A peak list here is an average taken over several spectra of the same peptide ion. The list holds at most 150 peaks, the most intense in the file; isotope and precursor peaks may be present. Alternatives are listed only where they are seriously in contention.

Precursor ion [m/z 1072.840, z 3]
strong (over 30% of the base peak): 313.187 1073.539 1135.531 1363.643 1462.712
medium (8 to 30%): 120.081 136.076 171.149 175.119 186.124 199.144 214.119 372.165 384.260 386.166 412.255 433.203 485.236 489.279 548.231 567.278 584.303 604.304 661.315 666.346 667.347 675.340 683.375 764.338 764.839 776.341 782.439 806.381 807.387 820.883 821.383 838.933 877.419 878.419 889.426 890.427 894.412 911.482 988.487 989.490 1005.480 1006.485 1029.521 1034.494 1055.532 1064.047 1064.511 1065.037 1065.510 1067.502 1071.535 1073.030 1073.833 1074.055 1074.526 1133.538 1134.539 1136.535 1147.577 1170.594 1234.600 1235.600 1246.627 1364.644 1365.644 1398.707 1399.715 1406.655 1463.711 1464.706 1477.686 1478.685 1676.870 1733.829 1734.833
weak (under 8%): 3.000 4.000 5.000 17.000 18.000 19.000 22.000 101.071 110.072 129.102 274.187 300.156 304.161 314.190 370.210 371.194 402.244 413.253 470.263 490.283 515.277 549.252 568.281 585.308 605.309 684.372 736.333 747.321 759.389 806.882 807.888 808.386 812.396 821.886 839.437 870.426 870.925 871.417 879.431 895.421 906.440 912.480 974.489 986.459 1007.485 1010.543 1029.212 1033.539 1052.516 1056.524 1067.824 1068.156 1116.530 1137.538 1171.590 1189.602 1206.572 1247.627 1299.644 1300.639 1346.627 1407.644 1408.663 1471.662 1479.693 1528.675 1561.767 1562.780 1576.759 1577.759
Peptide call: LGGMRPFSGMTGYDGIVAC(cam)LQQAMADSQVR 99%
PTMs: carbamidomethylation on C19
Bonds covered: 19 of 29
Interpreted peaks: imm Q = 101.07 | imm F = 120.08 | imm Y = 136.08 | y1 = 175.12 | y2 = 274.19 | int(LQQ) = 370.21 | b7-18^2 = 371.19 | y3 = 402.24 | y4 = 489.28 | y4 M+1 = 490.28 | b5 = 515.28 | y10^2 = 567.28 | y5 = 604.30 | y5 M+1 = 605.31 | y6 = 675.34 | b7 = 759.39 | b15^2 = 764.34 | b15^2 M+1 = 764.84 | y7 = 806.38 | y7 M+1 = 807.39 | y7 M+2 = 808.39 | b16^2 = 820.88 | b16^2 M+1 = 821.38 | b16^2 M+2 = 821.89 | b17^2 = 870.43 | b17^2 M+1 = 870.93 | b17^2 M+2 = 871.42 | y8 = 877.42 | y8 M+1 = 878.42 | y8 M+2 = 879.43 | y9 = 1005.48 | a10 = 1006.49 | a10 M+1 = 1007.49 | b10 = 1034.49 | y10 = 1133.54 | y10 M+1 = 1134.54 | b11 = 1135.53 | b11 M+1 = 1136.54 | b11 M+2 = 1137.54 | y11 = 1246.63 | y11 M+1 = 1247.63 | y12 = 1406.66 | y12 M+1 = 1407.64 | y12 M+2 = 1408.66 | y13 = 1477.69 | y13 M+1 = 1478.69 | y13 M+2 = 1479.69 | y14 = 1576.76 | y14 M+1 = 1577.76

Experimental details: The biological material was derived from Escherichia coli. Spectra were acquired by HCD fragmentation.